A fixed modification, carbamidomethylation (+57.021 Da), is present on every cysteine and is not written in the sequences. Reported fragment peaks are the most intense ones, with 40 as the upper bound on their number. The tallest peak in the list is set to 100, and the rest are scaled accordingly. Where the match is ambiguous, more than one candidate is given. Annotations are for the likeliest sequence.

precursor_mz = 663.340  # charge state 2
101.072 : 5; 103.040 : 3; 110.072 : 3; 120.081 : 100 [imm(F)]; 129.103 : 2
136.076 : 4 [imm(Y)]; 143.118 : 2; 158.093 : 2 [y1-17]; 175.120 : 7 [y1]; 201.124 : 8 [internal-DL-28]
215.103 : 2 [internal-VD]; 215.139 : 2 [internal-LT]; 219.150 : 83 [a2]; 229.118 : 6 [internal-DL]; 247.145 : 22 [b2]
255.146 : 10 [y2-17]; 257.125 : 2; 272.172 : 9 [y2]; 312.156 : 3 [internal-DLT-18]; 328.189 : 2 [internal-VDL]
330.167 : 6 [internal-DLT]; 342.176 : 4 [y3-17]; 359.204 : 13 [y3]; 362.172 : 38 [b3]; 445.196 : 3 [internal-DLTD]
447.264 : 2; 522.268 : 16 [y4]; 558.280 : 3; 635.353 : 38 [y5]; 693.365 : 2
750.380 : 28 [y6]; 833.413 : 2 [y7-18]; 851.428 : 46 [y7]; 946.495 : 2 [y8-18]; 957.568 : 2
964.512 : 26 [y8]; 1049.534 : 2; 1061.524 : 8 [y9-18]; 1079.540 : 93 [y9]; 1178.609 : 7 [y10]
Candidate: FVDLTDLYSPR
Match confidence: firm, 99%
Mods: none; Formula: C61H92N14O19; Calculated mass: 1324.6663 Da; Intensity explained: 96%; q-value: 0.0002; Protein match: Purine nucleoside phosphorylase (punA, A0ABY3Z032); Protein positions: 158-168; Precursor neutral mass: 1324.665 Da

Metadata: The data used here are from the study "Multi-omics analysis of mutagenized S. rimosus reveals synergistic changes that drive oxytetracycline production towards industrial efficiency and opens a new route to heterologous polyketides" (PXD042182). The sample material stems from Streptomyces rimosus subsp. rimosus. Sample conditions: material: cells. Proteolysis was carried out with trypsin. Instrument for these spectra: Q Exactive HF. Where isotope peaks gave a fragment's charge, it was converted to its singly charged m/z.